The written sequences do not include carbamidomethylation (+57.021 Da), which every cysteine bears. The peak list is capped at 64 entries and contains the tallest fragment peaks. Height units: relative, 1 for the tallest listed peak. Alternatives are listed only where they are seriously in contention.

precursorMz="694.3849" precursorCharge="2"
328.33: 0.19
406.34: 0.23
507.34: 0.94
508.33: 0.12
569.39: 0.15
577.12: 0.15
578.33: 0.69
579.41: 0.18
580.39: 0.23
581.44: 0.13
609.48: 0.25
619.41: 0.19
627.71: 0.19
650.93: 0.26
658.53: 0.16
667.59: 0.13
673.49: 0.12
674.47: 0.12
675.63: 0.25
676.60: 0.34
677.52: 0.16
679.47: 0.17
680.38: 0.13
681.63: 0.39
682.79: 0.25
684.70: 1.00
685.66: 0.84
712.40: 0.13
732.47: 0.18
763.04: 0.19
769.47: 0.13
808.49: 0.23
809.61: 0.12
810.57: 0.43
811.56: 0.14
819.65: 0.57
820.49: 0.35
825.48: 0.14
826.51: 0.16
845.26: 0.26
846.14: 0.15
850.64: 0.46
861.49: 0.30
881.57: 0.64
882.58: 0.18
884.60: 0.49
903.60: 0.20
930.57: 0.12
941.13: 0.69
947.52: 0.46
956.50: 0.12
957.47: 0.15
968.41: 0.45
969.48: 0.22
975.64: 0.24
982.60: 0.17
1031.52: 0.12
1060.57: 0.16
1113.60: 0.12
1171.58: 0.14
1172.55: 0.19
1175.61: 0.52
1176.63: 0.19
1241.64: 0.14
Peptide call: VLDLQQIATMQK
ID confidence: very high
Competing matches: nothing close
Calculated mass: 1386.7541 Da
Explained intensity: 39%
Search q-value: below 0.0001
Neutral mass: 1386.755 Da
Order not shown by the fragments: V1-L2, Q6-I7
Peak identities:
m/z 328.33: b3
m/z 406.34: y3
m/z 507.34: y4
m/z 508.33: y4 M+1
m/z 569.39: b5
m/z 578.33: y5
m/z 579.41: y5 M+1
m/z 679.47: b6-H2O
m/z 810.57: b7
m/z 811.56: b7 M+1
m/z 819.65: y7
m/z 820.49: y7 M+1
m/z 881.57: b8
m/z 882.58: b8 M+1
m/z 930.57: y8-NH3
m/z 947.52: y8
m/z 982.60: b9
m/z 1060.57: y9
m/z 1113.60: b10
m/z 1175.61: y10
m/z 1176.63: y10 M+1
m/z 1241.64: b11

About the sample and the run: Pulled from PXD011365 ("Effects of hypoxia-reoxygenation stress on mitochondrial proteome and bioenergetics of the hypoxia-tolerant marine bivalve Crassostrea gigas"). This sample is of Magallana gigas origin. The sample: material: gill mitochondria; extract: phosphoprotein-enriched mitochondrial proteins. The protease here was trypsin. Expect fragment mass errors of up to 0.5 m/z.